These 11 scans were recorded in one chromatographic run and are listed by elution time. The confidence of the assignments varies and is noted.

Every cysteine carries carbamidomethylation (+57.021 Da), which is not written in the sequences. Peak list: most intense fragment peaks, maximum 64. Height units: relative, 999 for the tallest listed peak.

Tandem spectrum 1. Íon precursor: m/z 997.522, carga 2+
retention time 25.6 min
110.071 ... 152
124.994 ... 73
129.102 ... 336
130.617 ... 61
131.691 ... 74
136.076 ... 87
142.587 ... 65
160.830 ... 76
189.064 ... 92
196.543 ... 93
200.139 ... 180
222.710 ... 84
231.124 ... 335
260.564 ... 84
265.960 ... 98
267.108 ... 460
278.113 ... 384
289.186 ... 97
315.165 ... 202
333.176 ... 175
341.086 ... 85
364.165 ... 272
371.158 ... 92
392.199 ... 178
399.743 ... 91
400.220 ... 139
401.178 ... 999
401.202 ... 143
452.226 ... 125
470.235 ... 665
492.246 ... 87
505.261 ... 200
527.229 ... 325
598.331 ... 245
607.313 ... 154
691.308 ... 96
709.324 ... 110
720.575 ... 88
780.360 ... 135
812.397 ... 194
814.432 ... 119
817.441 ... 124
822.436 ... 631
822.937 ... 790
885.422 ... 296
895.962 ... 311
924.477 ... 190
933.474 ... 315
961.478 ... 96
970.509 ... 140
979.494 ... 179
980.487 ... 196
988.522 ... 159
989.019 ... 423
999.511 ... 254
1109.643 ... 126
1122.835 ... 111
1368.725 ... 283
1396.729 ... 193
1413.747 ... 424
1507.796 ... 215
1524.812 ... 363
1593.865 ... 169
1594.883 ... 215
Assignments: 333.18: y3; 470.24: y4; 598.33: y5; 1593.87: y14; 401.18: b3; 885.42: b7; 1396.73: b12; 1524.81: b13; 895.96: b15++; 924.48: b16++; 129.10: y1-H2O; 315.17: y3-H2O; 452.23: y4-H2O; 980.49: b8-H2O; 1507.80: b13-NH3; 822.44: b14-H2O++; 1368.73: a12; 988.52: precursor-H2O++; 989.02: precursor-NH3++; 267.11: internal HE; 110.07: Imm-H; 822.94: b14-H2O++ iso1
Interpretation: REDHTFVLPTSIKHEGK (confidence 90%)
Mods: none
Protein's organism: Prevotella intermedia
Order not fixed by the main ion series: R1-D3, H4-V7, L8-I12

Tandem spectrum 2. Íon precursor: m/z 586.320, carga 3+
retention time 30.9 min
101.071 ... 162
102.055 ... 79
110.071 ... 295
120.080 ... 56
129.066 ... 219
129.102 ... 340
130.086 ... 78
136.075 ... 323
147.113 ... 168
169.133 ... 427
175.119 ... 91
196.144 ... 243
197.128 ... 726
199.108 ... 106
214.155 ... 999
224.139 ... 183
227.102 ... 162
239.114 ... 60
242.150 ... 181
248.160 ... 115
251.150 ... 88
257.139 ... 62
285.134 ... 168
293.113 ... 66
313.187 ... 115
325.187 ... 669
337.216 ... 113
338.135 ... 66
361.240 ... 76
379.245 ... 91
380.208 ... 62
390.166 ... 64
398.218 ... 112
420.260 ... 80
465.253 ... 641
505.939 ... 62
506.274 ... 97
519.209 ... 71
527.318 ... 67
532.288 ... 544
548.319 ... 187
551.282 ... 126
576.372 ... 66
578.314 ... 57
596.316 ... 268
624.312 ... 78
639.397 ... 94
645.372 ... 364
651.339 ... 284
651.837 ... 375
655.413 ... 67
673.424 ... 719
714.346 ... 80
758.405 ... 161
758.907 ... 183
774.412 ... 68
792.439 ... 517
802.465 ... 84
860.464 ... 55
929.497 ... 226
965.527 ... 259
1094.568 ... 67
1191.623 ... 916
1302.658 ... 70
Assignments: 147.11: y1; 248.16: y2; 576.37: y5; 673.42: y6; 337.22: y6++; 802.47: y7; 965.53: y8; 1094.57: y9; 1191.62: y10; 596.32: y10++; 758.41: y13++; 505.94: y13+++; 242.15: b2; 129.10: y1-H2O; 130.09: y1-NH3; 655.41: y6-H2O; 1302.66: y11-NH3; 651.34: y11-H2O++; 651.84: y11-NH3++; 224.14: b2-H2O; 420.26: b4-H2O; 548.32: b5-H2O; 645.37: b6-H2O; 774.41: b7-H2O; 101.07: a1; 214.16: a2; 169.13: internal PV-CO; 197.13: internal PV; 199.11: internal PE-CO; 227.10: internal PE; 293.11: internal EY; 313.19: internal PSK; 325.19: internal PVQ; 390.17: internal PEY; 519.21: internal PEYE; 527.32: internal PSKLT; 551.28: internal PVQPE; 714.35: internal PVQPEY; 102.06: Imm-E; 136.08: Imm-Y; 506.27: y13+++ iso1; 758.91: y13++ iso1
Interpretation: QIPVQPEYEPSKLTK (confidence 99%)
Mods: none
Order not fixed by the main ion series: Q1-I2, P3-Q5, S11-L13
Looks chimeric with: KIHFLPPYR [z=2] - 175.12: y1; 379.25: b3; 532.29: y4; 639.40: b5; 792.44: y6; 929.50: y7

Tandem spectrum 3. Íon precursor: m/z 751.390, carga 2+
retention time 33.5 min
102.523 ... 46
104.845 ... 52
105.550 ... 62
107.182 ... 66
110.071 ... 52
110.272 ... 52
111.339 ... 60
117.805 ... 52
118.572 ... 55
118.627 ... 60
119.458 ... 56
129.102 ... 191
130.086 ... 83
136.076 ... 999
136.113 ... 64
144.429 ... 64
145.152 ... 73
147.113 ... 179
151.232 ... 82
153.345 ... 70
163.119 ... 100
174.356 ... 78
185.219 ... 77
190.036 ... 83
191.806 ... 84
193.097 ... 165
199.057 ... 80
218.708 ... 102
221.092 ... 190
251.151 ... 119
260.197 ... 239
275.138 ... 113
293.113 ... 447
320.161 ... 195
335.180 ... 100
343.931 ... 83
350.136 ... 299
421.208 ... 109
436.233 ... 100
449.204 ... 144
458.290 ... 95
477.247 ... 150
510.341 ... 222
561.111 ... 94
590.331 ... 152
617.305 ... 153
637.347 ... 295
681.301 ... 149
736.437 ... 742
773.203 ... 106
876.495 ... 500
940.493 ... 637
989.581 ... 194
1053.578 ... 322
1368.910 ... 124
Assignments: 147.11: y1; 260.20: y2; 510.34: y4; 736.44: y6; 940.49: y8; 1053.58: y9; 320.16: b3; 449.20: b4; 130.09: y1-NH3; 876.50: y8-CH4SO; 989.58: y9-CH4SO; 129.10: a2; 421.21: a4; 193.10: internal GY-CO; 221.09: internal GY; 251.15: internal HL; 293.11: internal YE; 350.14: internal GYE; 477.25: internal PEHL; 590.33: internal PEHLI; 110.07: Imm-H; 136.08: Imm-Y
Interpretation: VGYELGM(ox)PEHLIK (confidence 99%)
Mods: oxidation on M7
Protein's organism: Prevotella intermedia
Order not fixed by the main ion series: V1-Y3, G6-M7, P8-E9, H10-L11

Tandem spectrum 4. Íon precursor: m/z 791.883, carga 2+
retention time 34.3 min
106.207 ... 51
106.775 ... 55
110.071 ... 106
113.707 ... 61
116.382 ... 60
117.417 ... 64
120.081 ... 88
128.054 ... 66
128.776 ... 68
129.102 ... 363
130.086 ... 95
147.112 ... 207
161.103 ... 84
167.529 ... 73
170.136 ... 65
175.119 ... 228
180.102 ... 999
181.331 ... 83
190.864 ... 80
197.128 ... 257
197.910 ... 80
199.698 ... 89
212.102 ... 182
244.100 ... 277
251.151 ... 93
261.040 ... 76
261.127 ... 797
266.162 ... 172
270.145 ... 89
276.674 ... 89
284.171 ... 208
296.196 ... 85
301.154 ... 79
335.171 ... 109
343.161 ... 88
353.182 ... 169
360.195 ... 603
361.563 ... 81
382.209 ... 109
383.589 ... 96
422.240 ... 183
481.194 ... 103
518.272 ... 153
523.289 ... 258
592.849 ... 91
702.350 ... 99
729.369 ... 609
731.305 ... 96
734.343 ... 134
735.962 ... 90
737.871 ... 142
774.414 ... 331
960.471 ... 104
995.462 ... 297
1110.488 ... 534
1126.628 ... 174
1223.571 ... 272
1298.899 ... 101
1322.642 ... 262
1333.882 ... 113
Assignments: 147.11: y1; 284.17: y2; 518.27: y4; 734.34: y6; 995.46: y9; 1110.49: y10; 1223.57: y11; 1322.64: y12; 261.13: b2; 360.20: b3; 702.35: b7; 129.10: y1-H2O; 130.09: y1-NH3; 266.16: y2-H2O; 197.13: b2-CH4SO; 296.20: b3-CH4SO; 343.16: internal IDGG; 110.07: Imm-H; 120.08: Imm-F
Interpretation: LM(ox)VIDGGFSEAYHK (confidence 99%)
Mods: oxidation on M2
Protein's organism: Prevotella intermedia
Order not fixed by the main ion series: L1-M2, S9-E10, A11-Y12

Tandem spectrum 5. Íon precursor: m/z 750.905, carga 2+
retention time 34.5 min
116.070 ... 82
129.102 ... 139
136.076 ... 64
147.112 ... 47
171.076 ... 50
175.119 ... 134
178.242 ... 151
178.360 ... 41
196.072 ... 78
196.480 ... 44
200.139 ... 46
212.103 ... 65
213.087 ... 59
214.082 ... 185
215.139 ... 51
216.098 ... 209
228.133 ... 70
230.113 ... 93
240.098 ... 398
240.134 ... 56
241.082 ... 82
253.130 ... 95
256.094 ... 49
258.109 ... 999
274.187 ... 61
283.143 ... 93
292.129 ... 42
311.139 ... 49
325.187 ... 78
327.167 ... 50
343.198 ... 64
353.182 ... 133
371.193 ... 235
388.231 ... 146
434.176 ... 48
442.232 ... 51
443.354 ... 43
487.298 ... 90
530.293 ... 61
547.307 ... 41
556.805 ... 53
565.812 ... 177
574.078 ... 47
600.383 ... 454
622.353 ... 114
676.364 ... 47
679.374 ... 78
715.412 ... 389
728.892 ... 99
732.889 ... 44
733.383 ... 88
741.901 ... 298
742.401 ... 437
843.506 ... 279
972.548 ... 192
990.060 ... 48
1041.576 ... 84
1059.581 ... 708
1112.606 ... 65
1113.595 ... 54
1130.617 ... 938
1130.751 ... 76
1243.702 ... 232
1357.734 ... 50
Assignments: 175.12: y1; 547.31: y4; 1059.58: y8; 530.29: y8++; 1130.62: y9; 565.81: y9++; 1243.70: y10; 622.35: y10++; 258.11: b2; 371.19: b3; 442.23: b4; 1041.58: y8-H2O; 1112.61: y9-H2O; 1113.60: y9-NH3; 556.81: y9-H2O++; 240.10: b2-H2O; 241.08: b2-NH3; 353.18: b3-H2O; 230.11: a2; 343.20: a3; 741.90: precursor-H2O++; 200.14: internal IN-CO; 228.13: internal IN; 742.40: precursor-H2O++ iso1
Interpretation: QEIAEINRMIQR (confidence 85%) / something unlisted (confidence 15%)
Mods: none
Order not fixed by the main ion series: Q1-E2, E5-R8, M9-Q11

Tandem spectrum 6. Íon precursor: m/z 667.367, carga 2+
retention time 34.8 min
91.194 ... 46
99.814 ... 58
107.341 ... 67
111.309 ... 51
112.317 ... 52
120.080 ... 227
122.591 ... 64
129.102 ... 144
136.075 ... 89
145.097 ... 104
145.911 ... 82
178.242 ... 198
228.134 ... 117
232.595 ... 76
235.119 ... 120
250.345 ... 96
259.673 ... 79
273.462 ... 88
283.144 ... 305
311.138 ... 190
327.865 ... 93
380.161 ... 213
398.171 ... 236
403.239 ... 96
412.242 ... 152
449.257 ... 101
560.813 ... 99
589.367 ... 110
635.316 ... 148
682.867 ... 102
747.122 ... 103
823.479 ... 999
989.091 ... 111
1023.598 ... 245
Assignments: 589.37: y5; 823.48: y7; 412.24: y7++; 1023.60: y9; 311.14: b2; 398.17: b3; 403.24: y7-H2O++; 380.16: b3-H2O; 283.14: a2; 235.12: internal PH; 120.08: Imm-F; 136.08: Imm-Y
Interpretation: FYSLPHTIVTR (confidence 90%)
Mods: none
Order not fixed by the main ion series: F1-Y2, P5-H6, T7-R11

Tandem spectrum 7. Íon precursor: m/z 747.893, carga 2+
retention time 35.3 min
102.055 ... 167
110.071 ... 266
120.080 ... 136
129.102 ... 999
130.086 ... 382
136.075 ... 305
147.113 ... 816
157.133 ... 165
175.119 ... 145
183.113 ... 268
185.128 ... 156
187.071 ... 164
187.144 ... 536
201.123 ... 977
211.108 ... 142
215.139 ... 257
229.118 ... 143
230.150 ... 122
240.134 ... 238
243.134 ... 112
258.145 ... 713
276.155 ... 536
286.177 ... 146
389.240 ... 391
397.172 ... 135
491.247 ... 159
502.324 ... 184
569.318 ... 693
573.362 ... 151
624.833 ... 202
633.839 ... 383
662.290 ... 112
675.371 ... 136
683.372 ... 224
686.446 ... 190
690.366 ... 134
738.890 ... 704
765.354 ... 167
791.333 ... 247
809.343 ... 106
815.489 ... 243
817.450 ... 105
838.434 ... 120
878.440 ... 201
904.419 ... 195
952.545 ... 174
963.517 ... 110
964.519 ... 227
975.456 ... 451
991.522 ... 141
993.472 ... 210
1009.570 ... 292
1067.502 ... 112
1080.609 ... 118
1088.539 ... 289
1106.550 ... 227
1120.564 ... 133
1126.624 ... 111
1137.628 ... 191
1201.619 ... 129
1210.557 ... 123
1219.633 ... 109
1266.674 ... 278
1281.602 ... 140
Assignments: 147.11: y1; 276.16: y2; 389.24: y3; 502.32: y4; 573.36: y5; 686.45: y6; 815.49: y7; 952.55: y8; 1009.57: y9; 1080.61: y10; 1137.63: y11; 569.32: y11++; 1266.67: y12; 633.84: y12++; 683.37: y13++; 229.12: b2; 809.34: b8; 993.47: b10; 1106.55: b11; 1219.63: b12; 129.10: y1-H2O; 130.09: y1-NH3; 258.15: y2-H2O; 624.83: y12-H2O++; 211.11: b2-H2O; 397.17: b4-H2O; 662.29: b7-H2O; 791.33: b8-H2O; 904.42: b9-H2O; 975.46: b10-H2O; 1088.54: b11-H2O; 1201.62: b12-H2O; 102.06: a1; 201.12: a2; 738.89: precursor-H2O++; 157.13: internal LA-CO; 185.13: internal LA; 187.07: internal EG; 215.14: internal EL-CO; 243.13: internal EL; 110.07: Imm-H
Interpretation: EVEGAGHELALLEK (confidence 99%)
Mods: none
Order not fixed by the main ion series: none

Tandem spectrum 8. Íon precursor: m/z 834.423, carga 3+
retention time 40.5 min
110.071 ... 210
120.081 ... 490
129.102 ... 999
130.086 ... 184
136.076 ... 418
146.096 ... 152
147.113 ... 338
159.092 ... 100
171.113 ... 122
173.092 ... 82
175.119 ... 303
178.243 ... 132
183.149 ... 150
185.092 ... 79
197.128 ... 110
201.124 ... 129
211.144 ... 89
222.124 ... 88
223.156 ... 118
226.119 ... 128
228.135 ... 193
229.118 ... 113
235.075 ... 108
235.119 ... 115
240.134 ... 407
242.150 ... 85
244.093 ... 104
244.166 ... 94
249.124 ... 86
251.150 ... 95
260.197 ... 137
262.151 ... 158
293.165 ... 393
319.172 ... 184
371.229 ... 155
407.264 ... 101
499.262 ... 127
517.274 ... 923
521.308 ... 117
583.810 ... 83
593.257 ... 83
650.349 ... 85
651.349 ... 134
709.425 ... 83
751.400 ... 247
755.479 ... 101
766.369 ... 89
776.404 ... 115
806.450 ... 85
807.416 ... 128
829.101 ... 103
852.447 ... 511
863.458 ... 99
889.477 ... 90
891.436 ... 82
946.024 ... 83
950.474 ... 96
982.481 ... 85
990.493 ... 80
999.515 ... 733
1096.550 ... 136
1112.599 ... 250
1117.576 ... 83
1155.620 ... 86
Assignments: 147.11: y1; 260.20: y2; 407.26: y3; 521.31: y4; 650.35: y5; 751.40: y6; 852.45: y7; 999.52: y8; 1112.60: y9; 371.23: b3; 129.10: y1-H2O; 130.09: y1-NH3; 982.48: y8-NH3; 240.13: b2-H2O; 235.12: b4-NH3++; 709.43: b6-H2O; 120.08: Imm-F
Interpretation: EKIDKLNQADSM(ox)IFTTENFLK (confidence 99%)
Mods: oxidation on M12
Protein's organism: Prevotella intermedia
Order not fixed by the main ion series: E1-I3, D4-M12

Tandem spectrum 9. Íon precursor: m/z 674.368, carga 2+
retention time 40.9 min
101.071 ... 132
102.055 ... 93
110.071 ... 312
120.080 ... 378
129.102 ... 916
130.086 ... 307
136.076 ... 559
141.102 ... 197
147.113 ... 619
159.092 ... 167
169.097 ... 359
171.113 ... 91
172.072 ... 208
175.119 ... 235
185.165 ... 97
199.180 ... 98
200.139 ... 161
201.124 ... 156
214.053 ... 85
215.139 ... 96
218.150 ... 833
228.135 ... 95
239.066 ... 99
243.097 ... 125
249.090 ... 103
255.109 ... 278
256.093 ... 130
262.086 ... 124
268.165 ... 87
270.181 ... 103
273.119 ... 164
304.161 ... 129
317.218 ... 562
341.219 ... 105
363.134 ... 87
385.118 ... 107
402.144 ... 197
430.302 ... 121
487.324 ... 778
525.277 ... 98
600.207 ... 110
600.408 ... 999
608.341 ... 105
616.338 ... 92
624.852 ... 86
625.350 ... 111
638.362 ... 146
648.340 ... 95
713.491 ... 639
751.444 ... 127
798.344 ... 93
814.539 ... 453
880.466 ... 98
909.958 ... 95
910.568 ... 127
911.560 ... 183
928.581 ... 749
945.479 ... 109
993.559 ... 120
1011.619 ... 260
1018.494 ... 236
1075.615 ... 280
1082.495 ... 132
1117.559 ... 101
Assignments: 147.11: y1; 218.15: y2; 317.22: y3; 430.30: y4; 487.32: y5; 600.41: y6; 713.49: y7; 814.54: y8; 928.58: y9; 1075.62: y10; 172.07: b2; 273.12: b3; 129.10: y1-H2O; 130.09: y1-NH3; 200.14: y2-H2O; 201.12: y2-NH3; 910.57: y9-H2O; 911.56: y9-NH3; 1011.62: y10-CH4SO; 608.34: y12-H2O++; 255.11: b3-H2O; 256.09: b3-NH3; 402.14: b4-H2O; 171.11: internal LG; 215.14: internal TI; 249.09: internal TM(ox); 262.09: internal M(ox)N; 270.18: internal GLV; 341.22: internal GLVA; 363.13: internal TM(ox)N
Interpretation: NGTM(ox)NTILGLVAK (confidence 99%)
Mods: oxidation on M4
Protein's organism: Prevotella intermedia
Order not fixed by the main ion series: N1-G2

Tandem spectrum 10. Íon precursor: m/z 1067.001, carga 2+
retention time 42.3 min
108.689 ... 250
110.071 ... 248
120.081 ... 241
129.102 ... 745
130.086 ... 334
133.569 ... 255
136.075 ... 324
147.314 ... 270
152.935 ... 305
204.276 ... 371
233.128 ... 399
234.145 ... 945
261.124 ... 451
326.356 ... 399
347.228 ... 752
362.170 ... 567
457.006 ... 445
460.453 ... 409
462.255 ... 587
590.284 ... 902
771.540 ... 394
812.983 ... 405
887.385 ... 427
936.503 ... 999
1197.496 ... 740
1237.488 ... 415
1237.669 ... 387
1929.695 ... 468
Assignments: 234.15: y2; 347.23: y3; 462.26: y4; 936.50: y8; 1197.50: b10; 129.10: y1-H2O; 130.09: y1-NH3; 362.17: internal TPY; 590.28: internal PYTLD; 120.08: Imm-F; 136.08: Imm-Y
Interpretation: KGWNDCTFSTPYTLDLSK (confidence 60%) / something unlisted (confidence 40%)

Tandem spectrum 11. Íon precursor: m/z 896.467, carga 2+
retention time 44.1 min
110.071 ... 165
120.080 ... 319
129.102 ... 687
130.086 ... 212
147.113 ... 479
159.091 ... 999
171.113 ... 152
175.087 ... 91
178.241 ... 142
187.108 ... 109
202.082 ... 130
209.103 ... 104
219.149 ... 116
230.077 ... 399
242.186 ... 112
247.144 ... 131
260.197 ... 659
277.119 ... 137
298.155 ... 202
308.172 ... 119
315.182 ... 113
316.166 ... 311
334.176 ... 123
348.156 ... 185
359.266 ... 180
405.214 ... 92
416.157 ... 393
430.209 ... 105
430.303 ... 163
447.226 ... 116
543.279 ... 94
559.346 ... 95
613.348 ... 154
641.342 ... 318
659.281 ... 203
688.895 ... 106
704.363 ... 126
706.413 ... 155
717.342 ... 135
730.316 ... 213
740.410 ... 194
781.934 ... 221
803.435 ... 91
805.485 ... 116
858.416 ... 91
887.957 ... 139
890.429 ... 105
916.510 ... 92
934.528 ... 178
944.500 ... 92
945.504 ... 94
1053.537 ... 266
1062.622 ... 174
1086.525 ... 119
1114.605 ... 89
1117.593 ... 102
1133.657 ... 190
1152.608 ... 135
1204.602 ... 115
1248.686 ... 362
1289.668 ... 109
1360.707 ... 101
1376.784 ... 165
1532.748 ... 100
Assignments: 147.11: y1; 260.20: y2; 359.27: y3; 430.30: y4; 559.35: y5; 706.41: y6; 805.49: y7; 934.53: y8; 1062.62: y9; 1133.66: y10; 1248.69: y11; 1376.78: y12; 688.90: y12++; 781.93: y13++; 230.08: b2; 416.16: b3; 659.28: b5; 730.32: b6; 858.42: b7; 1086.53: b9; 717.34: b12++; 1532.75: b13; 129.10: y1-H2O; 130.09: y1-NH3; 242.19: y2-H2O; 916.51: y8-H2O; 202.08: a2; 887.96: precursor-NH3++; 171.11: internal AV; 219.15: internal VF-CO; 247.14: internal VF; 277.12: internal FE; 315.18: internal WK; 348.16: internal FEA; 430.21: internal DWK; 447.23: internal VFEA; 120.08: Imm-F; 159.09: Imm-W
Interpretation: NDWKDAKEVFEAVLK (confidence 99%)
Mods: none
Order not fixed by the main ion series: N1-D2

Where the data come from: The sample material stems from Prevotella intermedia ATCC 25611 = DSM 20706. Conditions of this sample: strain: ATCC 25611; medium: brain-heart infusion and tryptic soy broth with hemin, vitamin K and cysteine; time: 24 h growth. The protein sample was treated with trypsin for digestion. The instrument was Orbitrap Fusion Lumos.